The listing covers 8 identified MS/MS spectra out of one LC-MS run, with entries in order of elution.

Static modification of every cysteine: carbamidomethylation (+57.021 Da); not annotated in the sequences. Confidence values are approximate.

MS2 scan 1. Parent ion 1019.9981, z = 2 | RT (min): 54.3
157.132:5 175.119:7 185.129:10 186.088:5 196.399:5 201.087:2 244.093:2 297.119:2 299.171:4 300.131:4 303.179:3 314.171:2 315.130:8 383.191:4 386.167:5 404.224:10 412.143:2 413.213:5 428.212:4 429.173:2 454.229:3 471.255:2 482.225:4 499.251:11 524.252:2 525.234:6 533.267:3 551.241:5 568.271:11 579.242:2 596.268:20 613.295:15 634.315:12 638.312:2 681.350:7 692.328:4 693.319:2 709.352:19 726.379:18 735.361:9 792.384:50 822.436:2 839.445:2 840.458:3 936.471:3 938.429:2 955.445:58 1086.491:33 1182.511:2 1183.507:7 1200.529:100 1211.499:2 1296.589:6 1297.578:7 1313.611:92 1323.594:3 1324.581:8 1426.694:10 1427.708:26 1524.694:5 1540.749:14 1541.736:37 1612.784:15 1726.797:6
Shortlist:
#1 LAENANIINMYGTTETQR, high
Modifications: none | Bonds covered: 16 of 17 | Protein: Alpha-aminoadipate reductase (SMACR_01210, A0A8S8ZNX2) | Organism: Sordaria macrospora
Interpreted peaks:
157.132 5 a(2)
175.119 7 y(1)
185.129 10 b(2)
186.088 5 internal-NA
196.399 5 n/a
201.087 2 internal-AE
244.093 2 internal-EN
297.119 2 internal-AEN-H2O
299.171 4 internal-ANI
300.131 4 internal-NAN
303.179 3 y(2)
314.171 2 b(3)
315.130 8 internal-AEN
383.191 4 n/a
386.167 5 internal-AENA
404.224 10 y(3)
412.143 2 n/a
413.213 5 internal-NANI
428.212 4 b(4)
429.173 2 internal-ENAN
454.229 3 n/a
471.255 2 a(5)
482.225 4 b(5)-NH3
499.251 11 b(5)
524.252 2 n/a
525.234 6 n/a
533.267 3 y(4)
551.241 5 n/a
568.271 11 n/a
579.242 2 n/a
596.268 20 b(6)-NH3
613.295 15 b(6)
634.315 12 y(5)
638.312 2 n/a
681.350 7 n/a
692.328 4 n/a
693.319 2 n/a
709.352 19 b(7)-NH3
726.379 18 b(7)
735.361 9 y(6)
792.384 50 y(7)
822.436 2 b(8)-NH3
839.445 2 n/a
840.458 3 n/a
936.471 3 b(9)-NH3
938.429 2 y(8)-NH3
955.445 58 y(8)
1086.491 33 y(9)
1182.511 2 y(10)-H2O
1183.507 7 y(10)-NH3
1200.529 100 y(10)
1211.499 2 n/a
1296.589 6 y(11)-NH3
1297.578 7 n/a
1313.611 92 y(11)
1323.594 3 n/a
1324.581 8 n/a
1426.694 10 y(12)
1427.708 26 n/a
1524.694 5 n/a
1540.749 14 y(13)
1541.736 37 n/a
1612.784 15 n/a
1726.797 6 n/a

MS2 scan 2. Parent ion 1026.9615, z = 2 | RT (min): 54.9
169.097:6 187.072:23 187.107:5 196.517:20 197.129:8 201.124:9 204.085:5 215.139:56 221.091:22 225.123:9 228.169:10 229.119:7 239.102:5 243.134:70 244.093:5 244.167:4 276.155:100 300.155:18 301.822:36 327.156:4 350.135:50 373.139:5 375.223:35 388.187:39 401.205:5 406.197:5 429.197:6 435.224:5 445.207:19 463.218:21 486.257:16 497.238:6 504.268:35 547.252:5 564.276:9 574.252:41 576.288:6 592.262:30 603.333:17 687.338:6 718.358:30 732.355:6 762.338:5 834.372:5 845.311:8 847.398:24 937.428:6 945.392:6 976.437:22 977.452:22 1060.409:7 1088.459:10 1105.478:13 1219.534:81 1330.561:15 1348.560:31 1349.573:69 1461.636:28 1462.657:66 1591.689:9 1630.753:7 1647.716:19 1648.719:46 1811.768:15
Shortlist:
#1 ELYGELENEEEDVEVKE, high
Modifications: none | Bonds covered: 14 of 16 | Protein: ribonuclease Z (SMACR_05302, A0A8S9A0I5) | Organism: Sordaria macrospora
Interpreted peaks:
169.097 6 n/a
187.072 23 internal-GE
187.107 5 n/a
196.517 20 n/a
197.129 8 n/a
201.124 9 internal-VE-CO
204.085 5 n/a
215.139 56 a(2)
221.091 22 internal-YG
225.123 9 b(2)-H2O
228.169 10 internal-VK
229.119 7 internal-VE
239.102 5 n/a
243.134 70 b(2)
244.093 5 internal-EN
244.167 4 n/a
276.155 100 y(2)
300.155 18 internal-GEL
301.822 36 n/a
327.156 4 n/a
350.135 50 internal-YGE
373.139 5 n/a
375.223 35 y(3)
388.187 39 b(3)-H2O
401.205 5 n/a
406.197 5 b(3)
429.197 6 internal-GELE
435.224 5 a(4)
445.207 19 b(4)-H2O
463.218 21 b(4)
486.257 16 y(4)-H2O
497.238 6 n/a
504.268 35 y(4)
547.252 5 n/a
564.276 9 n/a
574.252 41 b(5)-H2O
576.288 6 n/a
592.262 30 b(5)
603.333 17 y(5)
687.338 6 b(6)-H2O
718.358 30 y(6)
732.355 6 n/a
762.338 5 n/a
834.372 5 b(7)
845.311 8 n/a
847.398 24 y(7)
937.428 6 n/a
945.392 6 n/a
976.437 22 y(8)
977.452 22 n/a
1060.409 7 n/a
1088.459 10 y(9)-NH3
1105.478 13 y(9)
1219.534 81 y(10)
1330.561 15 y(11)-H2O
1348.560 31 y(11)
1349.573 69 n/a
1461.636 28 y(12)
1462.657 66 n/a
1591.689 9 n/a
1630.753 7 n/a
1647.716 19 y(14)
1648.719 46 n/a
1811.768 15 n/a

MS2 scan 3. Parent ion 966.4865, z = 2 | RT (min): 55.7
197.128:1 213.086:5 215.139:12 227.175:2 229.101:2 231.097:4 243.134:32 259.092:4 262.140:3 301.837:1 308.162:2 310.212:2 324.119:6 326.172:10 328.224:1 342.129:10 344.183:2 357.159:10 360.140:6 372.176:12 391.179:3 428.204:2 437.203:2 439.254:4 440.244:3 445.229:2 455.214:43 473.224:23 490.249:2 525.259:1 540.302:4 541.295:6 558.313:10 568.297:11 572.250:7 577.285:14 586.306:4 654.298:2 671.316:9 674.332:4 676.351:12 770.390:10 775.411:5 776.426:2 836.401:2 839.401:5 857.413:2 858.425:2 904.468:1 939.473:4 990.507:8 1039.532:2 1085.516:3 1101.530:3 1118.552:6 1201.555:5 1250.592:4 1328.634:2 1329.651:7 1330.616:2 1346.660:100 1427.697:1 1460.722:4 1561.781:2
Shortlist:
#1 LEETIPMQSQVVSVEDK, high
Modifications: none | Bonds covered: 11 of 16 | Protein: Importin-95 (SMACR_05454, A0A8S8ZI08) | Organism: Sordaria macrospora
Interpreted peaks:
197.128 1 n/a
213.086 5 internal-ET-H2O
215.139 12 a(2)
227.175 2 n/a
229.101 2 internal-PM
231.097 4 internal-ET
243.134 32 b(2)
259.092 4 internal-EE
262.140 3 y(2)
301.837 1 n/a
308.162 2 n/a
310.212 2 n/a
324.119 6 n/a
326.172 10 n/a
328.224 1 n/a
342.129 10 internal-EET-H2O
344.183 2 a(3)
357.159 10 internal-PMQ
360.140 6 internal-EET
372.176 12 b(3)
391.179 3 y(3)
428.204 2 n/a
437.203 2 n/a
439.254 4 n/a
440.244 3 n/a
445.229 2 a(4)
455.214 43 b(4)-H2O
473.224 23 b(4)
490.249 2 y(4)
525.259 1 n/a
540.302 4 n/a
541.295 6 n/a
558.313 10 a(5)
568.297 11 b(5)-H2O
572.250 7 internal-PMQSQ
577.285 14 y(5)
586.306 4 b(5)
654.298 2 n/a
671.316 9 internal-PMQSQV
674.332 4 n/a
676.351 12 y(6)
770.390 10 n/a
775.411 5 y(7)
776.426 2 n/a
836.401 2 n/a
839.401 5 n/a
857.413 2 n/a
858.425 2 n/a
904.468 1 n/a
939.473 4 n/a
990.507 8 y(9)
1039.532 2 n/a
1085.516 3 n/a
1101.530 3 y(10)-NH3
1118.552 6 n/a
1201.555 5 n/a
1250.592 4 n/a
1328.634 2 y(12)-H2O
1329.651 7 n/a
1330.616 2 n/a
1346.660 100 y(12)
1427.697 1 n/a
1460.722 4 n/a
1561.781 2 n/a

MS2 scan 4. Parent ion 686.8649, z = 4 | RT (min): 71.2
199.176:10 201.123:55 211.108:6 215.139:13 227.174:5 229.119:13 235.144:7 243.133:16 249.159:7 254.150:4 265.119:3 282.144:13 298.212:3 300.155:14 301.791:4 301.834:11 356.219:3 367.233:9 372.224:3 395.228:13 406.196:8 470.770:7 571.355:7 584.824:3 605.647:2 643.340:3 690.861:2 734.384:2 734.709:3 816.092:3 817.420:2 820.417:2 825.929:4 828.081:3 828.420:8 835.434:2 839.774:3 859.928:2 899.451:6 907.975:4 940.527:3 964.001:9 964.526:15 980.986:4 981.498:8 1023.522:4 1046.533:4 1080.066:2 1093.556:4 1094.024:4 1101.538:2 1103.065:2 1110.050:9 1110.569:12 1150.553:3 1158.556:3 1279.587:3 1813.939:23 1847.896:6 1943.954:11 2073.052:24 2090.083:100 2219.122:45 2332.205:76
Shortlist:
#1 EVALLEYIYNRPDIDQLRGNPQK, high
Modifications: none | Bonds covered: 14 of 22 | Protein: catechol O-methyltransferase (SMACR_03043, A0A8S8ZNT0) | Organism: Sordaria macrospora
Interpreted peaks:
199.176 10 n/a
201.123 55 a(2)
211.108 6 b(2)-H2O
215.139 13 internal-LE-CO
227.174 5 internal-LL
229.119 13 b(2)
235.144 7 n/a
243.133 16 internal-LE
249.159 7 n/a
254.150 4 n/a
265.119 3 n/a
282.144 13 b(3)-H2O
298.212 3 internal-ALL
300.155 14 b(3)
301.791 4 n/a
301.834 11 n/a
356.219 3 internal-LLE
367.233 9 n/a
372.224 3 y(3)
395.228 13 b(4)-H2O
406.196 8 internal-LEY
470.770 7 y(8)++
571.355 7 n/a
584.824 3 y(10)++
605.647 2 n/a
643.340 3 n/a
690.861 2 y(12)++
734.384 2 n/a
734.709 3 b(18)+++
816.092 3 n/a
817.420 2 y(14)-NH3++
820.417 2 n/a
825.929 4 y(14)++
828.081 3 n/a
828.420 8 n/a
835.434 2 n/a
839.774 3 n/a
859.928 2 n/a
899.451 6 n/a
907.975 4 n/a
940.527 3 y(8)
964.001 9 y(16)++
964.526 15 n/a
980.986 4 n/a
981.498 8 n/a
1023.522 4 b(17)++
1046.533 4 n/a
1080.066 2 n/a
1093.556 4 n/a
1094.024 4 n/a
1101.538 2 y(18)-NH3++
1103.065 2 n/a
1110.050 9 y(18)++
1110.569 12 n/a
1150.553 3 n/a
1158.556 3 n/a
1279.587 3 n/a
1813.939 23 y(15)
1847.896 6 n/a
1943.954 11 n/a
2073.052 24 y(17)-NH3
2090.083 100 y(17)
2219.122 45 y(18)
2332.205 76 y(19)

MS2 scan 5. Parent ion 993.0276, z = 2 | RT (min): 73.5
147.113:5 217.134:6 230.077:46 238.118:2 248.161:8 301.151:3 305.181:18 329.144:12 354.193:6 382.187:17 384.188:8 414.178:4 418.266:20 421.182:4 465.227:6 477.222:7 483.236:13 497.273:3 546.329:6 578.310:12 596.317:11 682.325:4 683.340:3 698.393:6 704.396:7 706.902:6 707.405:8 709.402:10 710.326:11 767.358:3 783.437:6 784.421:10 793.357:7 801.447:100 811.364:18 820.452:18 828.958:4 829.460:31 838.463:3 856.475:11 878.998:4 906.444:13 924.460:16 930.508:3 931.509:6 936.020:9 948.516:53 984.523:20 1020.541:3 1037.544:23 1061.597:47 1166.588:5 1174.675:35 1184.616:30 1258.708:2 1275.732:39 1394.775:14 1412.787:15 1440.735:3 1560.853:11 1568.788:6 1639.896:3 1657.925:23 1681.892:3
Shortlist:
#1 DNVPFHTIIFPGTQLGTK, high
Modifications: none | Bonds covered: 14 of 17 | Protein: methionine--tRNA ligase (SMACR_05195, A0A8S8ZUZ7) | Organism: Sordaria macrospora
Interpreted peaks:
147.113 5 y(1)
217.134 6 n/a
230.077 46 b(2)
238.118 2 n/a
248.161 8 y(2)
301.151 3 a(3)
305.181 18 y(3)
329.144 12 b(3)
354.193 6 n/a
382.187 17 internal-PFH
384.188 8 internal-PGTQ
414.178 4 n/a
418.266 20 y(4)
421.182 4 n/a
465.227 6 n/a
477.222 7 n/a
483.236 13 internal-PFHT
497.273 3 internal-PGTQL
546.329 6 y(5)
578.310 12 n/a
596.317 11 internal-PFHTI
682.325 4 n/a
683.340 3 n/a
698.393 6 y(13)-NH3++
704.396 7 y(7)
706.902 6 y(13)++
707.405 8 y(13)++ isotope
709.402 10 internal-PFHTII
710.326 11 b(6)
767.358 3 n/a
783.437 6 y(8)-H2O
784.421 10 y(8)-NH3
793.357 7 b(7)-H2O
801.447 100 y(8)
811.364 18 b(7)
820.452 18 y(15)-NH3++
828.958 4 y(15)++
829.460 31 n/a
838.463 3 n/a
856.475 11 n/a
878.998 4 n/a
906.444 13 b(8)-H2O
924.460 16 b(8)
930.508 3 y(9)-H2O
931.509 6 n/a
936.020 9 n/a
948.516 53 y(9)
984.523 20 precursor-NH3++
1020.541 3 n/a
1037.544 23 b(9)
1061.597 47 y(10)
1166.588 5 b(10)-H2O
1174.675 35 y(11)
1184.616 30 b(10)
1258.708 2 y(12)-NH3
1275.732 39 y(12)
1394.775 14 y(13)-H2O
1412.787 15 y(13)
1440.735 3 n/a
1560.853 11 n/a
1568.788 6 n/a
1639.896 3 y(15)-NH3
1657.925 23 n/a
1681.892 3 n/a

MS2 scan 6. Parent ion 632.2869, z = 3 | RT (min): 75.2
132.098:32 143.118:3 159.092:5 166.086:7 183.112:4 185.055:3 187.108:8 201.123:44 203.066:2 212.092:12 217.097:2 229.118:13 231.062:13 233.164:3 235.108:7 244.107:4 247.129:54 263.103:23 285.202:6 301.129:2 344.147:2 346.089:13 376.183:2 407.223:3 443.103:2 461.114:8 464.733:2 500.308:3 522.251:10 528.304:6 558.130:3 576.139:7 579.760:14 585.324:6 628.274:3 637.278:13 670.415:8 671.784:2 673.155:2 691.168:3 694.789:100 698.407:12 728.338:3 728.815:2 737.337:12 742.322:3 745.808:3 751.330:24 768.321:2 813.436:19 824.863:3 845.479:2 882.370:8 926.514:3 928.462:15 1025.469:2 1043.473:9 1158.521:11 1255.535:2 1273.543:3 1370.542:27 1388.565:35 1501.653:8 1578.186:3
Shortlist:
#1 RKGWGLDDDDDDLFDI, high
Modifications: none | Bonds covered: 13 of 15 | Protein: Uncharacterized protein (SMACR_09066, A0A8S9A332) | Organism: Sordaria macrospora
Interpreted peaks:
132.098 32 n/a
143.118 3 n/a
159.092 5 immonium W
166.086 7 n/a
183.112 4 n/a
185.055 3 n/a
187.108 8 n/a
201.123 44 n/a
203.066 2 internal-DD-CO
212.092 12 n/a
217.097 2 n/a
229.118 13 y(2)-H2O
231.062 13 internal-DD
233.164 3 n/a
235.108 7 internal-FD-CO
244.107 4 internal-GW
247.129 54 y(2)
263.103 23 internal-FD
285.202 6 b(2)
301.129 2 internal-GWG
344.147 2 internal-LDD
346.089 13 internal-DDD
376.183 2 y(3)-H2O
407.223 3 b(7)++
443.103 2 n/a
461.114 8 internal-DDDD
464.733 2 b(8)++
500.308 3 a(4)
522.251 10 b(9)++
528.304 6 b(4)
558.130 3 n/a
576.139 7 n/a
579.760 14 b(10)++
585.324 6 b(5)
628.274 3 b(11)-H2O++
637.278 13 b(11)++
670.415 8 a(6)
671.784 2 n/a
673.155 2 n/a
691.168 3 n/a
694.789 100 b(12)++
698.407 12 b(6)
728.338 3 n/a
728.815 2 n/a
737.337 12 y(6)
742.322 3 b(13)-H2O++
745.808 3 n/a
751.330 24 b(13)++
768.321 2 n/a
813.436 19 b(7)
824.863 3 b(14)++
845.479 2 n/a
882.370 8 b(15)++
926.514 3 n/a
928.462 15 b(8)
1025.469 2 b(9)-H2O
1043.473 9 b(9)
1158.521 11 b(10)
1255.535 2 b(11)-H2O
1273.543 3 b(11)
1370.542 27 b(12)-H2O
1388.565 35 b(12)
1501.653 8 b(13)
1578.186 3 n/a

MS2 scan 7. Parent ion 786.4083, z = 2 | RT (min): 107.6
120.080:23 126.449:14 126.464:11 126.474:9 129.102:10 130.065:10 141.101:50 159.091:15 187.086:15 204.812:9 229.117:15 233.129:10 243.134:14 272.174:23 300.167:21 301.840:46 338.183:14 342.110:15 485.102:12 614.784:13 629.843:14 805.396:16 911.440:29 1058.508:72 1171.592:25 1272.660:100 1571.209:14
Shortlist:
#1 IWTLFTTLEEYR, fairly high
Modifications: none | Bonds covered: 5 of 11 | Protein: FAD/NAD(P)-binding domain-containing protein (SMACR_05687, A0A8S8ZW16) | Organism: Sordaria macrospora
Interpreted peaks:
120.080 23 immonium F
126.449 14 n/a
126.464 11 n/a
126.474 9 n/a
129.102 10 n/a
130.065 10 n/a
141.101 50 n/a
159.091 15 immonium W
187.086 15 n/a
204.812 9 n/a
229.117 15 n/a
233.129 10 n/a
243.134 14 internal-LE
272.174 23 a(2)
300.167 21 b(2)
301.840 46 n/a
338.183 14 y(2)
342.110 15 n/a
485.102 12 n/a
614.784 13 n/a
629.843 14 n/a
805.396 16 n/a
911.440 29 y(7)
1058.508 72 y(8)
1171.592 25 y(9)
1272.660 100 y(10)
1571.209 14 n/a

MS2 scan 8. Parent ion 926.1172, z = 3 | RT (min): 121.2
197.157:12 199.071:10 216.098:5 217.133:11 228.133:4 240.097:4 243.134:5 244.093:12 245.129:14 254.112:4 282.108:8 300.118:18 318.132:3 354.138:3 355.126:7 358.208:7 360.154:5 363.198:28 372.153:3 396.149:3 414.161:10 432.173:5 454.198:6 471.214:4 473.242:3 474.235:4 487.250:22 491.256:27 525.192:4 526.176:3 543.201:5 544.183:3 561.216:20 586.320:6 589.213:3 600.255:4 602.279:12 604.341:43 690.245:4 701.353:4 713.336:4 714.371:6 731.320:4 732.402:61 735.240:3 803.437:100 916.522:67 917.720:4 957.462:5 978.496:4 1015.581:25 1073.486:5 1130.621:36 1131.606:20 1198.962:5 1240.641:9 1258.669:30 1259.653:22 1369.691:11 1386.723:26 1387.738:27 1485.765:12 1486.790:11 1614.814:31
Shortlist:
#1 [Acetyl]-SSTNEEDPFLEVQQDVLAQLQSTR, high
Modifications: acetylation on the N-terminus | Bonds covered: 13 of 23 | Protein: t-SNARE affecting a late Golgi compartment protein 1 (SMACR_07542, A0A8S9A1H9) | Organism: Sordaria macrospora
Interpreted peaks:
197.157 12 n/a
199.071 10 b(2)-H2O
216.098 5 internal-TN
217.133 11 internal-PF-CO
228.133 4 internal-VQ
240.097 4 n/a
243.134 5 internal-LE
244.093 12 internal-NE
245.129 14 internal-PF
254.112 4 n/a
282.108 8 n/a
300.118 18 b(3)-H2O
318.132 3 b(3)
354.138 3 n/a
355.126 7 n/a
358.208 7 n/a
360.154 5 internal-DPF
363.198 28 y(3)
372.153 3 internal-QQD
396.149 3 n/a
414.161 10 b(4)-H2O
432.173 5 b(4)
454.198 6 n/a
471.214 4 n/a
473.242 3 y(4)-H2O
474.235 4 y(4)-NH3
487.250 22 n/a
491.256 27 y(4)
525.192 4 n/a
526.176 3 n/a
543.201 5 b(5)-H2O
544.183 3 b(5)-NH3
561.216 20 b(5)
586.320 6 y(5)-H2O
589.213 3 n/a
600.255 4 n/a
602.279 12 n/a
604.341 43 y(5)
690.245 4 n/a
701.353 4 n/a
713.336 4 n/a
714.371 6 n/a
731.320 4 n/a
732.402 61 y(6)
735.240 3 n/a
803.437 100 y(7)
916.522 67 y(8)
917.720 4 n/a
957.462 5 n/a
978.496 4 n/a
1015.581 25 y(9)
1073.486 5 n/a
1130.621 36 y(10)
1131.606 20 n/a
1198.962 5 n/a
1240.641 9 n/a
1258.669 30 y(11)
1259.653 22 n/a
1369.691 11 y(12)-NH3
1386.723 26 y(12)
1387.738 27 n/a
1485.765 12 n/a
1486.790 11 n/a
1614.814 31 n/a

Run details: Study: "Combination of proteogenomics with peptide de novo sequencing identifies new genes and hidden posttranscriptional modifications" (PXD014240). The biological material was derived from Sordaria macrospora. The sample: strain: R19027 (wild type); genotype: wild type; genome: PRJNA391581; material: mycelium; time: 7 days; medium: BMM liquid medium; method: trypsin digestion, pH 8. The sample was digested using trypsin.